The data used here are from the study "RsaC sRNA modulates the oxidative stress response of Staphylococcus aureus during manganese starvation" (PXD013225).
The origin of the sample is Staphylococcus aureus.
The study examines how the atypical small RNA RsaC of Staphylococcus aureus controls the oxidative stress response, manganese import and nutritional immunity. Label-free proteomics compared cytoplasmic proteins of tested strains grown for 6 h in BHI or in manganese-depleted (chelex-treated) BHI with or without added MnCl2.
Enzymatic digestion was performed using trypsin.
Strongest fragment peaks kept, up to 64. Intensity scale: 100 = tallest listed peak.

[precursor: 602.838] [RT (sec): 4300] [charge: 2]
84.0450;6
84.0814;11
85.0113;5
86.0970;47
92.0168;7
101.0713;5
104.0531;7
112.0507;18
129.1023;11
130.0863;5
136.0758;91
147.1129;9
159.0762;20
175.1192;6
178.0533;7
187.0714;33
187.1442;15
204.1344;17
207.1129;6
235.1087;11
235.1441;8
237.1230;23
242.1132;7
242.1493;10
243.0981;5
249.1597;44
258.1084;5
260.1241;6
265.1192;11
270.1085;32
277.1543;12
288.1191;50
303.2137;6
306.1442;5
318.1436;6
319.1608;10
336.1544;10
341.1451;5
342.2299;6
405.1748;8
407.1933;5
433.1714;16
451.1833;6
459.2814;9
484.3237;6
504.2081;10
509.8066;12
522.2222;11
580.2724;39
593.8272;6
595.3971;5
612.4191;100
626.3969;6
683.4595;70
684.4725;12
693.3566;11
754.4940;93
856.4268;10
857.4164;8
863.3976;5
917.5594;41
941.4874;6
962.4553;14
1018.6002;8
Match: DATYAAPLRVK (secure)
Mods: none | Calculated monoisotopic mass: 1203.6612 Da | Explained intensity: 71% | Cleavages seen: 6 of 10 | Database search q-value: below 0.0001 | Protein match: DNA-directed RNA polymerase subunit beta (rpoB, Q932F8) | Neutral mass: 1203.661 Da | Order not shown by the fragments: D1-A2, P7-V10
Peak identities: 147.1129: y1, 612.4191: y5, 683.4595: y6, 342.2299: y6^2, 754.4940: y7, 917.5594: y8, 459.2814: y8^2, 1018.6002: y9, 509.8066: y9^2, 187.0714: b2, 288.1191: b3, 451.1833: b4, 522.2222: b5, 129.1023: y1-H2O, 130.0863: y1-NH3, 595.3971: y5-NH3, 270.1085: b3-H2O, 433.1714: b4-H2O, 504.2081: b5-H2O, 941.4874: b9-H2O, 159.0762: a2, 260.1241: a3, 593.8272: precursor-H2O^2, 207.1129: internal YA-CO, 235.1087: internal YA, 237.1230: internal TY-CO, 265.1192: internal TY, 306.1442: internal YAA, 318.1436: internal ATY-H2O, 336.1544: internal ATY, 407.1933: internal ATYA, 84.0814: K-NH3 immonium, 86.0970: L/I immonium, 136.0758: Y immonium